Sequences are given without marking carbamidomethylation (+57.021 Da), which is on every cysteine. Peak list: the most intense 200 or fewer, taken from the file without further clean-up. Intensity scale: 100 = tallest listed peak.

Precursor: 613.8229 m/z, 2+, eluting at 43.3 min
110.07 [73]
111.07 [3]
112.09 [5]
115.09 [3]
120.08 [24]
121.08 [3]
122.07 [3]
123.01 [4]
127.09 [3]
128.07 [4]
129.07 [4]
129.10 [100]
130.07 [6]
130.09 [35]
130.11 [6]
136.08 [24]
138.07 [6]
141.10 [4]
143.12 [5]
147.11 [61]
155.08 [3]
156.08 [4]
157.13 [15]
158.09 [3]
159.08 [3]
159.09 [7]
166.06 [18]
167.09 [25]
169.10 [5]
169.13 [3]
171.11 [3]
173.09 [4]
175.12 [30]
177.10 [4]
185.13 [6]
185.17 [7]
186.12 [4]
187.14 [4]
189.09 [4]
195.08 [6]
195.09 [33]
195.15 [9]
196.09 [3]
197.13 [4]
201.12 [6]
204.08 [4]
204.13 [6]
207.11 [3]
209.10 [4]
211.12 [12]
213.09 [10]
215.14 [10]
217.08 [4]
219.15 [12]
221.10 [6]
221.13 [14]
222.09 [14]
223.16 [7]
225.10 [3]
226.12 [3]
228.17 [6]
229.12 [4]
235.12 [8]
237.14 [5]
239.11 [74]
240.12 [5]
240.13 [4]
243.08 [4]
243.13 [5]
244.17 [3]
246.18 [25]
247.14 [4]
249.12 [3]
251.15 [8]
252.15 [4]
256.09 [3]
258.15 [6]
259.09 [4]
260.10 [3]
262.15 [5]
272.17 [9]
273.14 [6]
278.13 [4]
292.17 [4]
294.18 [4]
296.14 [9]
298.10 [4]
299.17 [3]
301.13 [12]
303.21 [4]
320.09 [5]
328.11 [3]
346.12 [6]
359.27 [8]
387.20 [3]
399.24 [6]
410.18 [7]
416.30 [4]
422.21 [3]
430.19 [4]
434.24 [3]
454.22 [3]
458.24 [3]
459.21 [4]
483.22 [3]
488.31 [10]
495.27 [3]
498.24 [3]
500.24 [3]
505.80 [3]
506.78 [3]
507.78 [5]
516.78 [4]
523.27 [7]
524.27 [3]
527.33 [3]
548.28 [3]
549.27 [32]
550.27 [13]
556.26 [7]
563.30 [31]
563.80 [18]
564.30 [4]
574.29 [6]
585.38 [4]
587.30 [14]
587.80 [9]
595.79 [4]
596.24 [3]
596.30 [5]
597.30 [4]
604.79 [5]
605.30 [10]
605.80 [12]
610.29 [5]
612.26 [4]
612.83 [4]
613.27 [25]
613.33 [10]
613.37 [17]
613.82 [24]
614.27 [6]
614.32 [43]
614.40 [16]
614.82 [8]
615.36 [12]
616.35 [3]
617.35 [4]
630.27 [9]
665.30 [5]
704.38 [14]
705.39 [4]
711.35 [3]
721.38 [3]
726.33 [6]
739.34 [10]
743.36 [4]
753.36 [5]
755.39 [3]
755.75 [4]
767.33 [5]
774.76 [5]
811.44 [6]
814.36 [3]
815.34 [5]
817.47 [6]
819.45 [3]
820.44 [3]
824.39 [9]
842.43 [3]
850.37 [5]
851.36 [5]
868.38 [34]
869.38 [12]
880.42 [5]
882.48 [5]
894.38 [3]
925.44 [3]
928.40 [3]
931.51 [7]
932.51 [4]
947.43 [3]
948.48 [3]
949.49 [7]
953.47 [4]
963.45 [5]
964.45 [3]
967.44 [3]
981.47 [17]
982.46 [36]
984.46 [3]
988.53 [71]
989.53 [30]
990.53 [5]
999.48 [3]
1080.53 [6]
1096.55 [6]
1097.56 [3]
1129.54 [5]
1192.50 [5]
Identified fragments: 147.11 -> y1, 246.18 -> y2, 359.27 -> y3, 488.31 -> y4, 617.35 -> y5, 704.38 -> y6, 817.47 -> y7, 931.51 -> y8, 988.53 -> y9, 563.30 -> y10^2, 239.11 -> b2, 296.14 -> b3, 410.18 -> b4, 523.27 -> b5, 610.29 -> b6, 739.34 -> b7, 868.38 -> b8, 981.47 -> b9, 1080.53 -> b10, 129.10 -> y1-H2O, 130.09 -> y1-NH3, 228.17 -> y2-H2O, 221.10 -> b2-H2O, 278.13 -> b3-H2O, 850.37 -> b8-H2O, 851.36 -> b8-NH3, 963.45 -> b9-H2O, 211.12 -> a2, 495.27 -> a5, 953.47 -> a9, 605.30 -> precursor-NH3^2, 613.82 -> precursor^2, 167.09 -> int. HG-CO, 189.09 -> int. SE-CO, 195.09 -> int. HG, 201.12 -> int. LS, 215.14 -> int. EI-CO, 217.08 -> int. SE, 243.13 -> int. EI, 259.09 -> int. EE, 328.11 -> int. SEE-H2O, 346.12 -> int. SEE, 422.21 -> int. HGNL, 459.21 -> int. LSEE, 110.07 -> imm(H), 111.07 -> imm(H) 13C, 130.11 -> y1-H2O 13C, 196.09 -> int. HG 13C, 240.12 -> b2 13C, 524.27 -> b5 13C, 563.80 -> y10^2 13C, 564.30 -> y10^2 13C2, 705.39 -> y6 13C, 869.38 -> b8 13C, 932.51 -> y8 13C, 989.53 -> y9 13C, 990.53 -> y9 13C2
Proposed sequence: THGNLSEEIVK - very strong
Modified residues: none | Calculated monoisotopic mass: 1225.6303 Da | Precursor error: +0.8 ppm | Matched intensity: 49% | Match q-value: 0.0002 | Precursor neutral mass: 1225.631 Da

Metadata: The digestion used trypsin. Acquisition: HCD on Orbitrap Exploris 480.